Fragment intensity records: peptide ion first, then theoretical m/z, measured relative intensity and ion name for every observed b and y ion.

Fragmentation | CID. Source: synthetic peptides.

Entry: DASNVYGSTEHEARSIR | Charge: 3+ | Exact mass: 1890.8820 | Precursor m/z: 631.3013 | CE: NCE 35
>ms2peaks
1) 187.071	1% [b2]
2) 188.121	1% [y3 2+]
3) 266.172	1% [y4 2+]
4) 274.103	1% [b3]
5) 288.203	1% [y2]
6) 301.690	2% [y5 2+]
7) 366.212	1% [y6 2+]
8) 375.235	1% [y3]
9) 388.146	3% [b4]
10) 434.741	1% [y7 2+]
11) 487.215	11% [b5]
12) 499.262	1% [y8 2+]
13) 531.336	1% [y4]
14) 549.786	3% [y9 2+]
15) 581.244	1% [b11 2+]
16) 593.302	8% [y10 2+]
17) 602.373	2% [y5]
18) 621.813	36% [y11 2+]
19) 645.765	1% [b12 2+]
20) 650.278	1% [b6]
21) 703.345	100% [y12 2+]
22) 707.299	1% [b7]
23) 731.416	1% [y6]
24) 752.879	19% [y13 2+]
25) 759.334	1% [b14 2+]
26) 794.332	1% [b8]
27) 809.900	17% [y14 2+]
28) 853.416	24% [y15 2+]
29) 859.392	1% [b16 2+]
30) 868.475	1% [y7]
31) 888.935	1% [y16 2+]
32) 895.379	1% [b9]
33) 997.517	1% [y8]
34) 1024.422	1% [b10]
35) 1098.565	1% [y9]
36) 1161.481	1% [b11]
37) 1290.523	1% [b12]
//

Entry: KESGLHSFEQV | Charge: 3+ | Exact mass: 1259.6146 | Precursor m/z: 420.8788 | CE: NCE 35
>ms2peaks
1) 118.086	1% [y1]
2) 173.092	1% [b3 2+]
3) 246.145	1% [y2]
4) 258.145	1% [b2]
5) 326.674	1% [b6 2+]
6) 345.177	1% [b3]
7) 370.190	1% [b7 2+]
8) 373.677	1% [y6 2+]
9) 375.187	1% [y3]
10) 402.198	3% [b4]
11) 430.219	1% [y7 2+]
12) 443.725	7% [b8 2+]
13) 458.730	1% [y8 2+]
14) 502.246	1% [y9 2+]
15) 508.246	26% [b9 2+]
16) 515.282	2% [b5]
17) 522.256	14% [y4]
18) 572.275	100% [b10 2+]
19) 609.288	1% [y5]
20) 652.341	1% [b6]
21) 739.373	1% [b7]
22) 746.347	1% [y6]
23) 859.431	1% [y7]
24) 886.442	1% [b8]
25) 1015.484	1% [b9]
//

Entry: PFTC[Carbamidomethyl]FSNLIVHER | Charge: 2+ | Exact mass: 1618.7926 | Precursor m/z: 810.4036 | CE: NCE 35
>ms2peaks
1) 245.128	5% [b2]
2) 304.162	15% [y2]
3) 346.176	15% [b3]
4) 441.220	69% [y3]
5) 484.270	2% [y8 2+]
6) 506.207	15% [b4]
7) 540.289	100% [y4]
8) 557.804	5% [y9 2+]
9) 637.819	7% [y10 2+]
10) 653.275	51% [b5]
11) 653.373	51% [y5]
12) 688.343	73% [y11 2+]
13) 723.348	7% [b12 2+]
14) 740.307	6% [b6]
15) 766.457	68% [y6]
16) 854.350	8% [b7]
17) 880.500	25% [y7]
18) 967.434	93% [b8]
19) 967.532	93% [y8]
20) 1080.518	28% [b9]
21) 1114.600	45% [y9]
22) 1179.587	26% [b10]
23) 1274.631	27% [y10]
24) 1316.646	23% [b11]
25) 1375.679	31% [y11]
26) 1445.688	14% [b12]
27) 1522.747	4% [y12]
//

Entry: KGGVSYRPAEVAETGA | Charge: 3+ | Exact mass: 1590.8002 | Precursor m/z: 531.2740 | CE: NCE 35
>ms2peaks
1) 186.124	1% [b2]
2) 215.126	1% [b5 2+]
3) 248.124	12% [y3]
4) 342.214	1% [b4]
5) 374.709	2% [b7 2+]
6) 377.167	2% [y4]
7) 429.246	1% [b5]
8) 448.204	2% [y5]
9) 458.754	1% [b9 2+]
10) 523.275	5% [b10 2+]
11) 547.272	1% [y6]
12) 572.809	10% [b11 2+]
13) 582.288	1% [y11 2+]
14) 592.309	1% [b6]
15) 608.328	17% [b12 2+]
16) 672.849	82% [b13 2+]
17) 675.338	2% [y13 2+]
18) 676.315	1% [y7]
19) 723.373	100% [b14 2+]
20) 732.360	1% [y15 2+]
21) 747.352	1% [y8]
22) 748.410	1% [b7]
23) 751.884	88% [b15 2+]
24) 844.405	1% [y9]
25) 845.463	1% [b8]
26) 916.500	1% [b9]
27) 1000.506	1% [y10]
//

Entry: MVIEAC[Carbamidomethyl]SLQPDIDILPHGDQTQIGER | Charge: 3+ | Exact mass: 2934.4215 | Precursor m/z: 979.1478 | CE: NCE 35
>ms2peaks
1) 304.162	1% [y2]
2) 344.200	1% [b3]
3) 352.190	1% [y6 2+]
4) 361.183	1% [y3]
5) 416.220	1% [y7 2+]
6) 473.243	2% [b4]
7) 474.267	2% [y4]
8) 502.244	1% [y9 2+]
9) 544.280	3% [b5]
10) 570.773	2% [y10 2+]
11) 602.326	1% [y5]
12) 619.300	5% [y11 2+]
13) 675.842	3% [y12 2+]
14) 703.373	1% [y6]
15) 704.311	4% [b6]
16) 732.384	3% [y13 2+]
17) 789.897	3% [y14 2+]
18) 791.343	4% [b7]
19) 831.432	2% [y7]
20) 846.439	5% [y15 2+]
21) 904.427	11% [b8]
22) 946.459	1% [y8]
23) 952.479	100% [y17 2+]
24) 995.492	1% [b18 2+]
25) 1003.480	1% [y9]
26) 1016.508	19% [y18 2+]
27) 1032.485	15% [b9]
28) 1053.006	1% [b19 2+]
29) 1073.050	13% [y19 2+]
30) 1116.566	18% [y20 2+]
31) 1117.035	18% [b20 2+]
32) 1129.538	1% [b10]
33) 1140.539	1% [y10]
34) 1167.559	1% [b21 2+]
35) 1196.582	29% [y21 2+]
36) 1232.100	19% [y22 2+]
37) 1237.592	5% [y11]
38) 1244.565	1% [b11]
39) 1288.130	2% [b23 2+]
40) 1296.622	12% [y23 2+]
41) 1316.641	1% [b24 2+]
42) 1350.676	1% [y12]
43) 1353.164	3% [y24 2+]
44) 1357.649	1% [b12]
45) 1381.162	1% [b25 2+]
46) 1402.698	1% [y25 2+]
47) 1463.760	1% [y13]
48) 1472.676	1% [b13]
49) 1578.787	1% [y14]
50) 1585.760	1% [b14]
51) 1691.871	1% [y15]
52) 1698.844	1% [b15]
53) 1903.951	1% [y17]
//

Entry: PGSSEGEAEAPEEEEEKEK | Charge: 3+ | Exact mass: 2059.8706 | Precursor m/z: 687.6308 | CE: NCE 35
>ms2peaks
1) 202.629	1% [y3 2+]
2) 242.114	3% [b3]
3) 267.150	1% [y4 2+]
4) 276.155	3% [y2]
5) 329.146	3% [b4]
6) 331.671	1% [y5 2+]
7) 396.193	2% [y6 2+]
8) 404.250	12% [y3]
9) 458.188	15% [b5]
10) 460.714	6% [y7 2+]
11) 515.210	4% [b6]
12) 525.235	3% [y8 2+]
13) 533.293	9% [y4]
14) 573.762	100% [y9 2+]
15) 609.280	67% [y10 2+]
16) 644.252	25% [b7]
17) 662.336	11% [y5]
18) 673.802	10% [y11 2+]
19) 709.320	23% [y12 2+]
20) 715.289	16% [b8]
21) 773.841	7% [y13 2+]
22) 791.378	16% [y6]
23) 802.352	67% [y14 2+]
24) 844.332	40% [b9]
25) 866.873	20% [y15 2+]
26) 893.369	1% [b17 2+]
27) 910.389	26% [y16 2+]
28) 915.369	47% [b10]
29) 920.421	18% [y7]
30) 953.905	60% [y17 2+]
31) 957.890	11% [b18 2+]
32) 1012.422	1% [b11]
33) 1049.463	11% [y8]
34) 1141.464	4% [b12]
35) 1146.516	64% [y9]
36) 1217.553	11% [y10]
37) 1270.507	2% [b13]
38) 1346.596	2% [y11]
39) 1399.550	1% [b14]
40) 1417.633	2% [y12]
41) 1528.592	1% [b15]
42) 1546.676	1% [y13]
43) 1657.635	1% [b16]
//

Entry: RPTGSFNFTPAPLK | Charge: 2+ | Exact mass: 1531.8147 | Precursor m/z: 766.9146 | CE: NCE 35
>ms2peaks
1) 254.161	2% [b2]
2) 260.197	2% [y2]
3) 355.209	1% [b3]
4) 357.250	45% [y3]
5) 387.231	1% [y7 2+]
6) 412.230	1% [b4]
7) 428.287	3% [y4]
8) 444.253	1% [y8 2+]
9) 454.225	3% [b8 2+]
10) 499.262	2% [b5]
11) 504.749	15% [b9 2+]
12) 517.787	2% [y9 2+]
13) 525.340	35% [y5]
14) 553.275	4% [b10 2+]
15) 561.303	1% [y10 2+]
16) 588.793	7% [b11 2+]
17) 626.387	13% [y6]
18) 637.320	11% [b12 2+]
19) 640.338	1% [y12 2+]
20) 646.331	5% [b6]
21) 688.864	2% [y13 2+]
22) 693.862	4% [b13 2+]
23) 760.374	4% [b7]
24) 773.456	1% [y7]
25) 887.499	3% [y8]
26) 907.442	10% [b8]
27) 1008.490	74% [b9]
28) 1034.567	5% [y9]
29) 1105.542	1% [b10]
30) 1121.599	1% [y10]
31) 1176.580	100% [b11]
32) 1178.620	3% [y11]
33) 1273.632	1% [b12]
34) 1279.668	3% [y12]
35) 1376.721	8% [y13]
36) 1386.716	16% [b13]
//